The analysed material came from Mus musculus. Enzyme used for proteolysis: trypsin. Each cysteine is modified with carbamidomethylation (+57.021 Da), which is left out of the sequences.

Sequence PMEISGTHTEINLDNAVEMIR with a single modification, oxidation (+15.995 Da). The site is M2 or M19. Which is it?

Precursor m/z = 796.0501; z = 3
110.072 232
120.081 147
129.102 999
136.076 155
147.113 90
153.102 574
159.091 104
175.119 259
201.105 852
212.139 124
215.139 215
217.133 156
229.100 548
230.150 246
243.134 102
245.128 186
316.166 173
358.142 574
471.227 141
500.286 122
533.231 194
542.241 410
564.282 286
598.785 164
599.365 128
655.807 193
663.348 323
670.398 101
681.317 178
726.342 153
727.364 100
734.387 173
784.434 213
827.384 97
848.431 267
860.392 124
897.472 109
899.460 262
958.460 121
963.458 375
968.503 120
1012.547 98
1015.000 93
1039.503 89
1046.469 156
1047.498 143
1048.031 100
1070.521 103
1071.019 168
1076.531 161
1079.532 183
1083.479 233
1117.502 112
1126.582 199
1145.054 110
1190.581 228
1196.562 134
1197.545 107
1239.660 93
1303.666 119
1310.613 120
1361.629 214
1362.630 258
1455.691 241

The site is M19, that is, PMEISGTHTEINLDNAVEM[Oxidation]IR. Compatible with b2 at 229.100, b3 at 358.142 and b10²⁺ at 542.241: M19. Not compatible: M2.

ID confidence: high
Annotation:
110.072 → imm. H
175.119 → y1
201.105 → a2
215.139 → internal EI-CO
229.100 → b2
243.134 → internal EI
358.142 → b3
471.227 → b4
500.286 → y4-CH4SO
533.231 → b10-H2O²⁺
542.241 → b10²⁺
564.282 → y4
598.785 → b11²⁺
655.807 → b12²⁺
663.348 → y5
734.387 → y6
784.434 → y7-CH4SO
848.431 → y7
899.460 → y8-CH4SO
958.460 → y17²⁺
963.458 → y8
1012.547 → y9-CH4SO
1015.000 → y18²⁺
1070.521 → y19-H2O²⁺
1071.019 → y19-NH3²⁺
1076.531 → y9
1079.532 → y19²⁺
1083.479 → b10
1126.582 → y10-CH4SO
1145.054 → y20²⁺
1190.581 → y10
1196.562 → b11
1303.666 → y11
1310.613 → b12